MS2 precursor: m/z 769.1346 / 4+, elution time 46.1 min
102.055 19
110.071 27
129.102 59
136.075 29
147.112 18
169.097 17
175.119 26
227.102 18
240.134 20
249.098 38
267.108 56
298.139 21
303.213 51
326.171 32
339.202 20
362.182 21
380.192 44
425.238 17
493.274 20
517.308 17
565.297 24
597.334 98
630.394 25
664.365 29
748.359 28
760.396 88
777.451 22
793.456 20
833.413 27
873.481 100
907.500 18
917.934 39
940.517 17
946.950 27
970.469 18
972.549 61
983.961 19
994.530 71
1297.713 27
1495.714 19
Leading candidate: EHIIIQW[Dioxidation]TKPESDGGNEISNYLVDKR
Estimated confidence: less likely, 35%
Measured neutral mass: 3072.509 Da
Fragment matches:
y1: 175.119
y2: 303.213
y4: 517.308
y5: 630.394
y6: 793.456
y7: 907.500
y8: 994.530
y17²⁺: 946.950
b2: 267.108
b3: 380.192
b4: 493.274
b17²⁺: 983.961
b2-H2O: 249.098
b3-H2O: 362.182
a1: 102.055
Imm-H: 110.071
Imm-Y: 136.075

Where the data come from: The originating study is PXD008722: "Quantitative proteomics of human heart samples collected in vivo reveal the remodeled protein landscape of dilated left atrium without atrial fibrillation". Material from Homo sapiens was analysed. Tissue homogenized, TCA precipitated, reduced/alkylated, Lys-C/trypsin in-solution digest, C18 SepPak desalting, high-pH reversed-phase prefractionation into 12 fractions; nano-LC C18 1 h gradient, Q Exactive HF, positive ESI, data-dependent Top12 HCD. Sample conditions: material: right atrium biopsy; clinical group: mitral valve regurgitation; fraction: 11. The digesting enzyme was trypsin. Fragmented using HCD.